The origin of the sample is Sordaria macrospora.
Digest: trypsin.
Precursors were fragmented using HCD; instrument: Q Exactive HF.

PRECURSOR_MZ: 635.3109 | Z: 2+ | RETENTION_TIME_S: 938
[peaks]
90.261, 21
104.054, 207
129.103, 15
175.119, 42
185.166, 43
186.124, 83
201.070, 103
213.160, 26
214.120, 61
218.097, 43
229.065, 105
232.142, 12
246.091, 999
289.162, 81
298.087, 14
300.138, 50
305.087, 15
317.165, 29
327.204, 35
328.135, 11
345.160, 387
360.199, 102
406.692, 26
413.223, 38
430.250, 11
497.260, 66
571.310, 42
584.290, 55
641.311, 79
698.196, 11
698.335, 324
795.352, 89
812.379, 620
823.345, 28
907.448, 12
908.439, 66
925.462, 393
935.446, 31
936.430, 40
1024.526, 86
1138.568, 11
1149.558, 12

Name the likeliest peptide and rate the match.
* MNVLNGGSHAGGR, probability 99%

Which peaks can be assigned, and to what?
Imm-M at 104.054; y1 at 175.119; int. VL-CO at 185.166; int. NV-CO at 186.124; int. VL at 213.160; int. NV at 214.120; a2 at 218.097; b2-NH3 at 229.065; y2 at 232.142; b2 at 246.091; y3 at 289.162; a3 at 317.165; int. NVL at 327.204; b3-NH3 at 328.135; b3 at 345.160; y4 at 360.199; y9 2+ at 406.692; y5 at 497.260; y6 at 584.290; y7 at 641.311; y8 at 698.335; y9-NH3 at 795.352; y9 at 812.379; y10-H2O at 907.448; y10-NH3 at 908.439; y10 at 925.462; y11 at 1024.526; y12 at 1138.568

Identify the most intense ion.
The ion b2 gives the peak at m/z 246.091; it corresponds to the first 2 residues (MN), charge 1+.

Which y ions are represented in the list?
y1, y2, y3, y4, y5, y6, y7, y8, y9, y10, y11 and y12.

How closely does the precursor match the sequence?
A theoretical m/z of 635.3095 puts the error at +2.2 ppm.